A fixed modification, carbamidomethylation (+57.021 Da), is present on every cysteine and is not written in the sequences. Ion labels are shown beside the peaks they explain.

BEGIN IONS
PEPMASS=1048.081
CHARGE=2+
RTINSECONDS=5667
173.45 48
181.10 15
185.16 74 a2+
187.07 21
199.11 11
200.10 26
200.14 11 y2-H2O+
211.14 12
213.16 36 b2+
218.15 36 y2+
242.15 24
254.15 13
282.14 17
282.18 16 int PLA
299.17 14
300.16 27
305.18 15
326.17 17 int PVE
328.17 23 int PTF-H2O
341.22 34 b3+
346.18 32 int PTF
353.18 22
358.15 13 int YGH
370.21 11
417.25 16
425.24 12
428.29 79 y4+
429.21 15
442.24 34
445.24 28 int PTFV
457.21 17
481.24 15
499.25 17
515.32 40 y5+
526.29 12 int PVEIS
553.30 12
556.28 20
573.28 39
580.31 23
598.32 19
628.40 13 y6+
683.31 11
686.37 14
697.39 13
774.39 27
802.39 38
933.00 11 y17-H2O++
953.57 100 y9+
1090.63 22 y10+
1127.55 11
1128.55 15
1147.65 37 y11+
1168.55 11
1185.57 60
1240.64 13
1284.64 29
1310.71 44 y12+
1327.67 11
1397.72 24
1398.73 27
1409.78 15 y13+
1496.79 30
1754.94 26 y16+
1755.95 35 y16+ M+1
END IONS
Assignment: VIQPTFVYGHPVEISPLAK [secure]
PTMs: none
Formula: C100H155N23O26
Share of listed intensity explained: 47%
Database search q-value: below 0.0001
Measured neutral mass: 2094.147 Da
Order not fixed by the main ion series: V1-I2, P4-F6, P11-E13, P16-L17, A18-K19
Likely co-fragmented peptide: EGLAQVVLVGNQEAIMHSAK (2+, m/z 1047.55): 187.07 is b2+, 300.16 is b3+, 305.18 is y3+, 442.24 is y4+, 499.25 is b5+, 573.28 is y5+, 598.32 is b6+, 697.39 is b7+, 1128.55 is y10+, 1185.57 is y11+, 1284.64 is y12+, 1397.72 is y13+, 1496.79 is y14+

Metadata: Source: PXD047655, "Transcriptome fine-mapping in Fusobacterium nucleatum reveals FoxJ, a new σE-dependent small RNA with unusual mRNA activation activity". The sample was obtained from Fusobacterium nucleatum subsp. nucleatum ATCC 23726. Conditions of this sample: strain: ATCC 23726; material: cells; genome: NZ_CP028109.1. For digestion, trypsin was used. Instrument: Orbitrap Fusion; fragmentation: HCD.